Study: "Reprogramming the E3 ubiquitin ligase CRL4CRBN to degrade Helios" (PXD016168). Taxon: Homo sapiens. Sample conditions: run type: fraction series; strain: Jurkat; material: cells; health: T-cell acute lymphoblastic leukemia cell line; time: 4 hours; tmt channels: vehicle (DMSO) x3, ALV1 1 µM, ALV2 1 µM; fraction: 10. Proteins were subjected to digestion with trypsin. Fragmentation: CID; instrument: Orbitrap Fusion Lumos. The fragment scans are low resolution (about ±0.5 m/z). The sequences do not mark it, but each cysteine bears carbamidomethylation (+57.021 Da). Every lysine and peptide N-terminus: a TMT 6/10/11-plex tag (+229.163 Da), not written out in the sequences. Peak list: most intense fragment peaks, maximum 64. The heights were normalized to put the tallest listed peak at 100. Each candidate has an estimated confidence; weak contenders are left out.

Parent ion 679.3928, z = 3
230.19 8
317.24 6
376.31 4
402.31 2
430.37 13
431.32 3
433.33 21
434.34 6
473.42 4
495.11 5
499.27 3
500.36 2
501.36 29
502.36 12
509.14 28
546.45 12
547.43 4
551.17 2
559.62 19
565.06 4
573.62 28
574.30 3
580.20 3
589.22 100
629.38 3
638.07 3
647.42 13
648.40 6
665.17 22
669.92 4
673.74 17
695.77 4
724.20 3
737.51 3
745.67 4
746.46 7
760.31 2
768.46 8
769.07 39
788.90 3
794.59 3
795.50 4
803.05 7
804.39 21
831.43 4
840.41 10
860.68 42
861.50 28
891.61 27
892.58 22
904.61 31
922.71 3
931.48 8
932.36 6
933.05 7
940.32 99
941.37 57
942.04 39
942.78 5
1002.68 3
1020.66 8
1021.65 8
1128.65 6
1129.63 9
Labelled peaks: 376.31 [y1], 433.33 [y2], 546.45 [y3], 647.42 [y4], 794.59 [y5], 891.61 [y6], 1020.66 [y7], 589.22 [y8²⁺], 768.46 [y11²⁺], 804.39 [y12²⁺], 860.68 [y13²⁺], 317.24 [b1], 430.37 [b2], 501.36 [b3], 509.14 [b7²⁺], 573.62 [b8²⁺], 1002.68 [y7-H2O], 1128.65 [b8-NH3], 402.31 [a2], 473.42 [a3], 673.74 [parent-H2O³⁺], 431.32 [b2 isotope], 434.34 [y2 isotope], 502.36 [b3 isotope], 547.43 [y3 isotope], 648.40 [y4 isotope]
Top hit: SLAPFDREPFTLGK - 0.99
Modifications: only the fixed ones | Chemical formula: C89[13C]8H152N20[15N]2O25 | Error: +2.8 ppm | Matched intensity: 46% | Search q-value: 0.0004 | Order taken from the database: P4-D6